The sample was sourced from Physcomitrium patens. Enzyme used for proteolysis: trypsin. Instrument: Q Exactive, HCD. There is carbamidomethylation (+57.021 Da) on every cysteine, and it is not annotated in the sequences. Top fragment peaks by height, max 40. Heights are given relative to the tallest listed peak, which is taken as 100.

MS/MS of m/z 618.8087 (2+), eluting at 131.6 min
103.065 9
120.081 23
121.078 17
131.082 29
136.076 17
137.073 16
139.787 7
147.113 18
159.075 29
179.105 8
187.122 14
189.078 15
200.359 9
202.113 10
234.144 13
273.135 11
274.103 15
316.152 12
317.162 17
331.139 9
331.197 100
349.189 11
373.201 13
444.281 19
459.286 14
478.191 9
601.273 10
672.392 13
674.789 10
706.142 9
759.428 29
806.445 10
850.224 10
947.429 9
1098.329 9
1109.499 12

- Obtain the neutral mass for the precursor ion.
  1235.603 Da [(m/z − 1.00728) × 2].

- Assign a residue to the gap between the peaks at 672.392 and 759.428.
  Peak-to-peak difference 87.036; matches serine (S), residue mass 87.032.

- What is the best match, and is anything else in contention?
  TGDGFSLDIPSK, 0.99

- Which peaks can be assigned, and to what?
  147.113 → y1
234.144 → y2
331.197 → y3
444.281 → y4
672.392 → y6
759.428 → y7
159.075 → b2
274.103 → b3
478.191 → b5
131.082 → a2
316.152 → int SLD
120.081 → imm. F

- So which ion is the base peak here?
  At m/z 331.197: y3, corresponding to the last 3 residues (PSK), charge 1+.

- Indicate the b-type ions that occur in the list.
  b2, b3 and b5.